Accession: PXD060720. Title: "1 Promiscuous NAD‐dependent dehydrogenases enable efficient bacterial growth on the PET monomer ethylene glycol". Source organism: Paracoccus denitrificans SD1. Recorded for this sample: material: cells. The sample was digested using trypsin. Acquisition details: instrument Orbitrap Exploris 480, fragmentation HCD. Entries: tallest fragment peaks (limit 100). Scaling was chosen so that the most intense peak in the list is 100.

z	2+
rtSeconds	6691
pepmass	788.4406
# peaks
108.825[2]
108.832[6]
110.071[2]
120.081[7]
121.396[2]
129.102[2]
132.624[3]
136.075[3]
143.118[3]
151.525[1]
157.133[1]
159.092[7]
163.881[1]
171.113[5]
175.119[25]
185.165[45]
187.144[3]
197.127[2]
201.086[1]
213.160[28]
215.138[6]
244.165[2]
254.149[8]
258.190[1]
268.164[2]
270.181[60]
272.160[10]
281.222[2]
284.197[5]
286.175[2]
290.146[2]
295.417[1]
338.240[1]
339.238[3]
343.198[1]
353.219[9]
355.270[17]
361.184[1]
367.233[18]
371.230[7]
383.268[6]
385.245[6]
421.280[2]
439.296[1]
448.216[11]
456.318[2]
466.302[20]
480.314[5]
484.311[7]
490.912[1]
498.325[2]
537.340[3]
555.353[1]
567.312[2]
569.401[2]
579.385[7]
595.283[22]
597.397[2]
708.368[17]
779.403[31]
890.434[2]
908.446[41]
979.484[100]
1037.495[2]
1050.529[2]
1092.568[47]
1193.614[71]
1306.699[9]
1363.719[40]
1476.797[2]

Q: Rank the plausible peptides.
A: VLGLTIAEALFSADR
Match probability: 0.99
Close rivals: none in contention

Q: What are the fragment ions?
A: 120.081: imm(F), 143.118: internal LG-CO, 171.113: internal LG, 175.119: y1, 185.165: a2, 187.144: internal LT-CO, 197.127: internal LT-H2O, 201.086: internal AE, 213.160: b2, 215.138: internal LT, 254.149: internal GLT-H2O, 268.164: internal TIA-H2O, 270.181: b3, 272.160: internal GLT, 284.197: internal LGL, 286.175: internal TIA, 290.146: y2, 355.270: a4, 361.184: y3, 383.268: b4, 385.245: internal LGLT, 448.216: y4, 456.318: a5, 466.302: b5-H2O, 484.311: b5, 569.401: a6, 579.385: b6-H2O, 595.283: y5, 597.397: b6, 708.368: y6, 779.403: y7, 890.434: y8-H2O, 908.446: y8, 979.484: y9, 1092.568: y10, 1193.614: y11, 1306.699: y12, 1363.719: y13, 1476.797: y14

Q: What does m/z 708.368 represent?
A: Ion: y6. m/z: 708.368. Corresponds to the last 6 residues (LFSADR), charge 1+.

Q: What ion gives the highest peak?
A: m/z 979.484 is due to y9, that is, the last 9 residues (AEALFSADR), charge 1+.

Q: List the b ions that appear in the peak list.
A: b2, b3, b4, b5 and b6.